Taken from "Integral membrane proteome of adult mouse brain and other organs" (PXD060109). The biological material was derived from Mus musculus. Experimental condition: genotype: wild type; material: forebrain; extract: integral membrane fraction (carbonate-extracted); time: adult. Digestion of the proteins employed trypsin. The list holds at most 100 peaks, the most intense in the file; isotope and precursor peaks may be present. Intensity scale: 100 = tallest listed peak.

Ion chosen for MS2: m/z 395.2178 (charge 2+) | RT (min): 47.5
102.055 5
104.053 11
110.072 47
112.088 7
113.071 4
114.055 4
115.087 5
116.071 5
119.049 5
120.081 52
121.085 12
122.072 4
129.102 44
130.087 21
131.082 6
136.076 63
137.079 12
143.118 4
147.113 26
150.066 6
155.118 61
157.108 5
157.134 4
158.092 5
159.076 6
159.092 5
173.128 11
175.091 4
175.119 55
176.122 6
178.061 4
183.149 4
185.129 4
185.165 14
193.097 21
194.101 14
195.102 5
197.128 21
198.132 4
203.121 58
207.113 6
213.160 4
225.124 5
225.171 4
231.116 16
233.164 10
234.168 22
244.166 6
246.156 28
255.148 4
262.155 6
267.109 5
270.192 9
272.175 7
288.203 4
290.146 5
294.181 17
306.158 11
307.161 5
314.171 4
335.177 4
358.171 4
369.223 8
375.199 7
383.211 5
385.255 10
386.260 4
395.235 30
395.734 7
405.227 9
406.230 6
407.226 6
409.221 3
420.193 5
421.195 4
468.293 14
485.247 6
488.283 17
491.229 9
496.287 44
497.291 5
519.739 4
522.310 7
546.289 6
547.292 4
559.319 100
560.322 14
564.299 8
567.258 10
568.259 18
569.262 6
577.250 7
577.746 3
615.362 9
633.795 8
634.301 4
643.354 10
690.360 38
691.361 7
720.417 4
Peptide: VMALEAR
Confidence: 0.99
Alternative assignments: -
Elemental formula: C33H60N10O10S
Calculated monoisotopic mass: 788.4215 Da
Mass error: -0.5 ppm
Explained intensity: 29%
From protein: Noelin-2 (Olfm2, Q8BM13)
Species: Mus musculus
Measured neutral mass: 788.421 Da
What each peak is:
- 102.055: Imm-E
- 104.053: Imm-M
- 112.088: Imm-R-NH3
- 157.108: y_1-H2O
- 158.092: y_1-NH3
- 175.119: y_1
- 176.122: y_1 isotope
- 203.121: a_2
- 231.116: b_2
- 246.156: y_2
- 314.171: ALE internal
- 358.171: y_3-NH3
- 375.199: y_3
- 488.283: y_4
- 559.319: y_5
- 560.322: y_5 isotope
- 690.360: y_6
- 691.361: y_6 isotope